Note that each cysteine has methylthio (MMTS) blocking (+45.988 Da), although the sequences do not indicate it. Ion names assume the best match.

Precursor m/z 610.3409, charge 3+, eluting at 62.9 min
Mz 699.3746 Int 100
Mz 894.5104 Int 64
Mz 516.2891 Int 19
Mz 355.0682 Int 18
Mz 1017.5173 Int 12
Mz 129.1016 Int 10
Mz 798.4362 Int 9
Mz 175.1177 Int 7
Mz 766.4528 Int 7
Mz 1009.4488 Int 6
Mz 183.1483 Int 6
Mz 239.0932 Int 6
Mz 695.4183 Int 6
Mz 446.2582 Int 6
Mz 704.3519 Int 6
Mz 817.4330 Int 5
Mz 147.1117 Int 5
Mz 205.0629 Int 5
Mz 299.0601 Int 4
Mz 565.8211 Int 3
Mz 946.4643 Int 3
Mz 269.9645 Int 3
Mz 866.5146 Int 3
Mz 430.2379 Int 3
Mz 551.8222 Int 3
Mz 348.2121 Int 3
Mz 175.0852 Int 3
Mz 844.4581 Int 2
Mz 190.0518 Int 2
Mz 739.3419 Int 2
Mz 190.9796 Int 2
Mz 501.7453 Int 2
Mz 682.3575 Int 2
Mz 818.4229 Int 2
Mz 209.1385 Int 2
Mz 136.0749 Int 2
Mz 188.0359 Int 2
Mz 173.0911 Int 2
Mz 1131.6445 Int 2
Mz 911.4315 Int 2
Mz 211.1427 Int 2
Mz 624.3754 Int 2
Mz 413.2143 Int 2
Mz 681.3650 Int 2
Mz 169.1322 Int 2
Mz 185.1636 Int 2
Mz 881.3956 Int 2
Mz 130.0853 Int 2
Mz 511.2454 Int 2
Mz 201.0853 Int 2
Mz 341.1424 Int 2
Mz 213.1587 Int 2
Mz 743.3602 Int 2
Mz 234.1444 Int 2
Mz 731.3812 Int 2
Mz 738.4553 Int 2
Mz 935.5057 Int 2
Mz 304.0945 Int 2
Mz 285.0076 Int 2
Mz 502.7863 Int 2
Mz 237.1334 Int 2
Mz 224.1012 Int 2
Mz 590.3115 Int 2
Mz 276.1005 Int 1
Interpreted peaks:
y1	175.1177
y4	430.2379
y7	699.3746
y8	798.4362
y9	935.5057
b6	624.3754
b7	695.4183
b7++	348.2121
b8	766.4528
b9	894.5104
b10++	516.2891
b11++	565.8211
y4-NH3	413.2143
y7-H2O	681.3650
b2-NH3	237.1334
a8	738.4553
a9	866.5146
TA internal	173.0911
Peptide candidates:
* RPVSIAAAQHVPTAPASR (90%)
Modified residues: none; Formula: C79H133N27O23; Calculated mass: 1828.0068 Da; Precursor mass error: -3.2 ppm; Intensity explained: 60%; Cleavages seen: 8 of 17; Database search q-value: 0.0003; Source protein: Myosin-5 (MYO5, Q04439); Position in protein: 989-1006; Protein's organism: Saccharomyces cerevisiae; Observed mass: 1828.001 Da; Residues the ladder does not order: R1-A6, P12-A14, P15-S17

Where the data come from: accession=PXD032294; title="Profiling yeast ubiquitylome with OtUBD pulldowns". This one is from Saccharomyces cerevisiae. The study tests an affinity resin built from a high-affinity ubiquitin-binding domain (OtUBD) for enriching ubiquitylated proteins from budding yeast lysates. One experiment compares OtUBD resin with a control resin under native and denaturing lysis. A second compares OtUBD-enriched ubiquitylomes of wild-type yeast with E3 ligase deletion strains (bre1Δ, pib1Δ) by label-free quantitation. The sample: material: whole cell lysate, affinity pulldown eluate; medium: YPD; time: mid-exponential phase. The protein sample was treated with trypsin for digestion. The experiment used Q Exactive as its mass spectrometer.